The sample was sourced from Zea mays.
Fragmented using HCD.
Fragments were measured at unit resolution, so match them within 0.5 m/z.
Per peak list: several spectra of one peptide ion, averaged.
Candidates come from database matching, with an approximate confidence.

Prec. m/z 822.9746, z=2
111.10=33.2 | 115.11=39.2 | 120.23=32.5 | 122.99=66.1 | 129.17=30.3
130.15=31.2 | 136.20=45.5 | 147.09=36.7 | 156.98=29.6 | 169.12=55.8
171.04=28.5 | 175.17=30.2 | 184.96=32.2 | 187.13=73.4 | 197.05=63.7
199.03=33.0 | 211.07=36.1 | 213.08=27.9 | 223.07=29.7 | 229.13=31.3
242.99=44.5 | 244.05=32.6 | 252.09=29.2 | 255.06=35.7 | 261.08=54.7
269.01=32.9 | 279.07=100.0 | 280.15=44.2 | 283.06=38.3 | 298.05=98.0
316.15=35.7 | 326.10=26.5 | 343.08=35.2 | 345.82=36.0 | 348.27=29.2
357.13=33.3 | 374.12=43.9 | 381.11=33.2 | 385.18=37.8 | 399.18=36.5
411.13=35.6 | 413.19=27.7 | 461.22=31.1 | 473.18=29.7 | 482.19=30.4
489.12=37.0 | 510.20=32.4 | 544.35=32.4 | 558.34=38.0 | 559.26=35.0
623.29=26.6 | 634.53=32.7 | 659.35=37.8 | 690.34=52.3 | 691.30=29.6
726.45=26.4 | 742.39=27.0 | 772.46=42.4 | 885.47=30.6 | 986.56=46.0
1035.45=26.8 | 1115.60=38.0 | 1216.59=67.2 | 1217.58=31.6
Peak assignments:
mz,ion
147.09,y1
261.08,y2
374.12,y3
473.18,y4
544.35,y5
772.46,y7
885.47,y8
986.56,y9
1115.60,y10
558.34,y10^2
1216.59,y11
316.15,b3
742.39,b7-H2O
187.13,a2
659.35,y6 or b6
1217.58,y11+i
Leading candidate: LTTLTETILDAVINK - high
Modifications: none
Chemical formula: C73H129N17O25
Calculated mass: 1643.9346 Da
Cleavages seen: 11 of 14